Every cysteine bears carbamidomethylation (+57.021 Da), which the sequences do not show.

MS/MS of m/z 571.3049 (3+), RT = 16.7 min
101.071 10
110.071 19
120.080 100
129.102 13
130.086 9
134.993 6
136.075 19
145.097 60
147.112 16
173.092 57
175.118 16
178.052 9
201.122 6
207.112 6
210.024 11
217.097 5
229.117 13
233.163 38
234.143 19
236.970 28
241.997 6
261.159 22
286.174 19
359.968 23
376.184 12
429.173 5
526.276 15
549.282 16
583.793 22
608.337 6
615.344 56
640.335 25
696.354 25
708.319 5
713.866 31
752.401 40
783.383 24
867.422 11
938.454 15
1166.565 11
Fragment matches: y1 +R (175.118), y5 (615.344), y6 +H (752.401), y7 +D (867.422), y8 +A (938.454), y9++ +L (526.276), y10 +N(+0.98) (1166.565), y10++ (583.793), y11++ +L (640.335), y12++ +F (713.866), b2 +TA (173.092), b3 +L (286.174), b10++ (549.282), b13-NH3++ (696.354), a2 (145.097), int(LN(+0.98)-CO) (201.122), int(LN(+0.98)) (229.117), int(LF-CO) (233.163), int(LF) (261.159), int(FLN(+0.98)) (376.184), immonium H (110.071), immonium F (120.080)
Match: TALFLN(+0.98)LADHPTIER
Confidence: 0.99
Modifications: deamidation on N6; Molecular formula: C77H122N20O24; Calculated monoisotopic mass: 1710.8941 Da; Intensity explained: 74%; Bond coverage: 10 of 14; Protein: V-type proton ATPase subunit B (vatB, Q76NU1); Position in protein: 234-248; Precursor neutral mass: 1710.893 Da

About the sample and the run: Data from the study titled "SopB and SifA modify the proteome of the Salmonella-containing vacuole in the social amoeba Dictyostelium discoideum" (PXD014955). Species listed for the study: Dictyostelium discoideum and Salmonella enterica subsp. enterica serovar Typhimurium str. 14028S. Protease used: trypsin. Run on Q Exactive, fragmented with HCD.